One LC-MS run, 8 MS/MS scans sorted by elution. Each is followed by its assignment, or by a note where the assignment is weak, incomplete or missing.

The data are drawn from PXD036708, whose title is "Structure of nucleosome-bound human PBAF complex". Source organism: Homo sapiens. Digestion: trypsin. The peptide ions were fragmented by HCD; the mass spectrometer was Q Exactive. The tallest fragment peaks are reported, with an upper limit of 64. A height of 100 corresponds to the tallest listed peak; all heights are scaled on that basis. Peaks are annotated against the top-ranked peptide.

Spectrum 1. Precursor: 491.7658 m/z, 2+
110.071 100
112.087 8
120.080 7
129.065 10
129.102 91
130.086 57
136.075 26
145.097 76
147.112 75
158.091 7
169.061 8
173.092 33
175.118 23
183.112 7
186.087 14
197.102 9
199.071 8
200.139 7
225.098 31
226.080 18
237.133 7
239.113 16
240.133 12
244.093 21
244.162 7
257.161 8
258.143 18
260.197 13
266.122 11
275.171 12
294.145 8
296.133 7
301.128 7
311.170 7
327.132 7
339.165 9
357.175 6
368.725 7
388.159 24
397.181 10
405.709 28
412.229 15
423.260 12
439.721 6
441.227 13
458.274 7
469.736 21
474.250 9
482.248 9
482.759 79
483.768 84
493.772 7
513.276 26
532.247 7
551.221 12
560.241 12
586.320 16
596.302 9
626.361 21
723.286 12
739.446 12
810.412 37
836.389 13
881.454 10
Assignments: 147.11 [y1 +K] | 275.17 [y2 +Q] | 412.23 [y3 +H] | 513.28 [y4 +T] | 626.36 [y5 +L] | 739.45 [y6 +L] | 244.09 [b2 +EN] | 357.18 [b3 +L] | 129.10 [y1-H2O] | 130.09 [y1-NH3] | 257.16 [y2-H2O] | 258.14 [y2-NH3] | 226.08 [b2-H2O] | 339.17 [b3-H2O] | 482.76 [precursor-H2O++] | 110.07 [imm. H]
Proposed sequence: ENLLTHQK - 50% or ENLITHQK - 50%

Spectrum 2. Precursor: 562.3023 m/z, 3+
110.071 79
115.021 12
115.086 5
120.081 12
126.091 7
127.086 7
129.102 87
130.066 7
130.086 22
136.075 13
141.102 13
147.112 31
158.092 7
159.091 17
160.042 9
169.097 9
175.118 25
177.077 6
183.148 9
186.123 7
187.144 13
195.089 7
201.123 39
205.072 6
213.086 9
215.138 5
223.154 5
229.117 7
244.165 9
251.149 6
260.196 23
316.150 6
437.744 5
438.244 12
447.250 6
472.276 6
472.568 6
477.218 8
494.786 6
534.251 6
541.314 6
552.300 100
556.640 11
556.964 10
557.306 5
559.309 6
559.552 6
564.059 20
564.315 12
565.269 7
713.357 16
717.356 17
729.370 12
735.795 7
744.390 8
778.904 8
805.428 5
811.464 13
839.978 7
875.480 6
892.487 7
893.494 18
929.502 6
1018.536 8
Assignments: 147.11 [y1 +K] | 260.20 [y2 +L] | 472.28 [y4 +PD] | 744.39 [y7 +ASN] | 929.50 [y8 +K[+57.0215]] | 729.37 [y12++] | 778.90 [y13++ +V] | 713.36 [b12++] | 129.10 [y1-H2O] | 130.09 [y1-NH3] | 159.09 [imm. W]
Proposed sequence: KVWDQVK[+57.0215]ASNPDLK - 85%

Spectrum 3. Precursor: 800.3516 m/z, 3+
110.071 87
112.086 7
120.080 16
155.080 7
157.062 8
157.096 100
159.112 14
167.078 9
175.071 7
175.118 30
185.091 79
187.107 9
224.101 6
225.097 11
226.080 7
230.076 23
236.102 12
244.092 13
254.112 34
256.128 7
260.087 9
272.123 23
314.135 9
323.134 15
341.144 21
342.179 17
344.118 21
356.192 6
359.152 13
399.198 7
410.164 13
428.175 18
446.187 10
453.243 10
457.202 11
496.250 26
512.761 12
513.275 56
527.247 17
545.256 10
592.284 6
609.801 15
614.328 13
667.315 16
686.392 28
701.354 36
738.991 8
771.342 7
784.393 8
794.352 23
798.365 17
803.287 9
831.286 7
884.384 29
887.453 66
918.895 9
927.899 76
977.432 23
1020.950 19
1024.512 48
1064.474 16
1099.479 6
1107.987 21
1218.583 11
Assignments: 175.12 [y1 +R] | 513.28 [y5] | 614.33 [y6 +T] | 701.35 [y7 +S] | 887.45 [y9 +SV] | 1024.51 [y10 +H] | 512.76 [y10++] | 1218.58 [y12 +GH] | 609.80 [y12++] | 667.32 [y13++ +D] | 798.37 [y15++ +FD] | 884.38 [y17++ +GD] | 927.90 [y18++ +S] | 977.43 [y19++ +V] | 1064.47 [y21++ +SS] | 1107.99 [y22++ +S] | 738.99 [y22+++] | 771.34 [y23+++ +P] | 185.09 [b2 +SP] | 272.12 [b3 +S] | 359.15 [b4 +S] | 446.19 [b5 +S] | 545.26 [b6 +V] | 342.18 [y3-NH3] | 399.20 [y4-NH3] | 496.25 [y5-NH3] | 918.90 [y18-H2O++] | 1099.48 [y22-NH3++] | 254.11 [b3-H2O] | 341.14 [b4-H2O] | 428.18 [b5-H2O] | 527.25 [b6-H2O] | 157.10 [a2] | 794.35 [precursor-H2O+++] | 155.08 [internal PG] | 157.06 [internal SS-H2O] | 159.11 [internal SV-CO] | 175.07 [internal SS] | 187.11 [internal SV] | 225.10 [internal HS] | 256.13 [internal TPG] | 260.09 [internal SGD] | 110.07 [imm. H] | 112.09 [imm. R-NH3] | 120.08 [imm. F]
Proposed sequence: SPSSSVSGDFDDGHHSVSTPGPSR - 99%

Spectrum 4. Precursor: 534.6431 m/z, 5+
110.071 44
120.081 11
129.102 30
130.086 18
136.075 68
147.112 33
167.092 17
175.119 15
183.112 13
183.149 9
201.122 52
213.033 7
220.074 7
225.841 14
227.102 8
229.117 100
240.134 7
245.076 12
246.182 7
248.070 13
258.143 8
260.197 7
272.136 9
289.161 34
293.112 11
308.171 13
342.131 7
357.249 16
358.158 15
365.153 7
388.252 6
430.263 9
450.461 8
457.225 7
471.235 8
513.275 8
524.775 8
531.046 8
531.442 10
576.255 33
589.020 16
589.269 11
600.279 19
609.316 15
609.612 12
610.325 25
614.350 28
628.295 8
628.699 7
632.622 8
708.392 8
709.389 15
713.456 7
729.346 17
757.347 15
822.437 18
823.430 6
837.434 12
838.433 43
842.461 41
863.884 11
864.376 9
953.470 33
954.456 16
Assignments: 175.12 [y1 +R] | 289.16 [y2 +N] | 513.28 [y4 +E[-18.0106]I] | 628.30 [y5 +D] | 757.35 [y6 +E] | 248.07 [b2 +SC[+57.0215]] | 863.88 [b15++] | 576.26 [b15+++] | 272.14 [y2-NH3] | 220.07 [a2] | 531.05 [precursor-H2O^5] | 110.07 [imm. H]
Proposed sequence: SC[+57.0215]EHPLADHVSHLENVSEDE[-18.0106]INR - 20% or SC[+57.0215]EHPLADHVSHLENVSED[-18.0106]EINR - 15%

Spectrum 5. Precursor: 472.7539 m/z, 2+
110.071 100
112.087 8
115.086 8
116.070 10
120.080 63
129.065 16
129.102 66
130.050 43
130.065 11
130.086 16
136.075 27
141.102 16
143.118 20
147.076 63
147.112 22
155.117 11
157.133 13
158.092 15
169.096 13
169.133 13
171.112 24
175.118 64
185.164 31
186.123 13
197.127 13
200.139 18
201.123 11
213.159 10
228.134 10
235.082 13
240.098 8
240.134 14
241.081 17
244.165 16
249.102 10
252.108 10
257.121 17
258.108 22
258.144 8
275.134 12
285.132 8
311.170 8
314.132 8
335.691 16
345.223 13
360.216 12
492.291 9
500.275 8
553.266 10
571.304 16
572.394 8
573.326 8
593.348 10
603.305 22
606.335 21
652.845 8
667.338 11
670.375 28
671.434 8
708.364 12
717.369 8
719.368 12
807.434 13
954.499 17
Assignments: 147.08 [y1 +Q] | 275.13 [y2 +Q] | 171.11 [b2 +VA] | 500.28 [b5 +IES] | 571.30 [b6 +A] | 670.38 [b7 +V] | 129.07 [y1-H2O] | 130.05 [y1-NH3] | 258.11 [y2-NH3] | 143.12 [a2]
Proposed sequence: VAIESAVQQ - 99%

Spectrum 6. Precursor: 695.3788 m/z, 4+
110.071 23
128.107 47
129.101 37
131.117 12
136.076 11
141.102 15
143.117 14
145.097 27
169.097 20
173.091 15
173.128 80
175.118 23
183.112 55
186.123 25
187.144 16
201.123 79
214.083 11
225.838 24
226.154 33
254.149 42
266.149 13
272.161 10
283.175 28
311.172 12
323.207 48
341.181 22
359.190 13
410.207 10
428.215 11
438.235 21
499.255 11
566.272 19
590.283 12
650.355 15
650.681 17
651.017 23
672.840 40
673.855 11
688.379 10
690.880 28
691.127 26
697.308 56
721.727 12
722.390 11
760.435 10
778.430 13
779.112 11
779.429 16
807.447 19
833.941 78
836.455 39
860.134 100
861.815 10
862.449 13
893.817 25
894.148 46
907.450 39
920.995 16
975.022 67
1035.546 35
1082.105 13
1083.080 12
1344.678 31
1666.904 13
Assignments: 175.12 [y1 +R] | 566.27 [y4 +PYM] | 697.31 [y5 +M] | 907.45 [y7 +PL] | 1035.55 [y8 +K] | 1344.68 [y11 +PPD] | 672.84 [y11++] | 1666.90 [y14 +PPK] | 833.94 [y14++] | 975.02 [y16++ +PK[+57.0215]] | 650.36 [y16+++] | 1082.11 [y18++ +TI] | 721.73 [y18+++] | 778.43 [y20+++ +GI] | 807.45 [y21+++ +S] | 836.46 [y22+++ +S] | 860.13 [y23+++ +A] | 893.82 [y24+++ +T] | 201.12 [b2 +VT] | 272.16 [b3 +A] | 359.19 [b4 +S] | 183.11 [b2-H2O] | 254.15 [b3-H2O] | 341.18 [b4-H2O] | 428.22 [b5-H2O] | 173.13 [a2] | 690.88 [precursor-H2O++++] | 691.13 [precursor-NH3++++] | 145.10 [internal TA-CO] | 173.09 [internal TA] | 226.15 [internal PK] | 283.18 [internal PK[+57.0215]] | 323.21 [internal PPK] | 438.24 [internal KPPD] | 136.08 [imm. Y] | 894.15 [y24+++ isotope]
Proposed sequence: VTASSGITIPK[+57.0215]PPKPPDKPLMPYMR - 55% or VTASSGITIPKPPK[+57.0215]PPDKPLMPYMR - 15%

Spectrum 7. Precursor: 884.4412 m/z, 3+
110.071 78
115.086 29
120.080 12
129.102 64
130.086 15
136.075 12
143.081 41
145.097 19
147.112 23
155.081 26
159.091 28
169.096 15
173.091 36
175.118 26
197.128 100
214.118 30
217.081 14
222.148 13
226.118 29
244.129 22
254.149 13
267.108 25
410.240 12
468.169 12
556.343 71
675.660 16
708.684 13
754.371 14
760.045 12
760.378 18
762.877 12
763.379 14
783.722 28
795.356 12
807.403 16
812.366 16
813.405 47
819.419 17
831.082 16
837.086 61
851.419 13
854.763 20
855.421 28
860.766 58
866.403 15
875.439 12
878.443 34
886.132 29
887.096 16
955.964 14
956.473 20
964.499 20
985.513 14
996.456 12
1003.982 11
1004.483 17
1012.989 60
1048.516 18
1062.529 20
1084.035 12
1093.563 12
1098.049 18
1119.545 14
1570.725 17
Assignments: none
Proposed sequence: unknown

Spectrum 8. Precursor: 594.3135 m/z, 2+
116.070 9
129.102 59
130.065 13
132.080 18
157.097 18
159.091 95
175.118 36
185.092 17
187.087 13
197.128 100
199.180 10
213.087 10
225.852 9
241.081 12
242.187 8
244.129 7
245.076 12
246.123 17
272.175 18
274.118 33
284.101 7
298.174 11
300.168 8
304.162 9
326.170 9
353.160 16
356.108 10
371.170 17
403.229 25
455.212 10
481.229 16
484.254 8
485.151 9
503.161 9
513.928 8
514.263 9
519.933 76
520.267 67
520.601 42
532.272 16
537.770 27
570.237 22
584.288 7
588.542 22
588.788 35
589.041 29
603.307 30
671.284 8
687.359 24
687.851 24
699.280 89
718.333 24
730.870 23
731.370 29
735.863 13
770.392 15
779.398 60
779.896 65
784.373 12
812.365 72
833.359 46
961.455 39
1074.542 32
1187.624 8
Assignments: 175.12 [y1 +R] | 304.16 [y2 +E] | 403.23 [y3 +V] | 532.27 [y4 +E] | 603.31 [y5 +A] | 718.33 [y6 +D] | 833.36 [y7 +D] | 961.46 [y8 +K] | 481.23 [y8++] | 1074.54 [y9 +I] | 537.77 [y9++] | 514.26 [y4-H2O] | 199.18 [a2] | 1187.62 [precursor]
Proposed sequence: IIKDDAEVER - 99%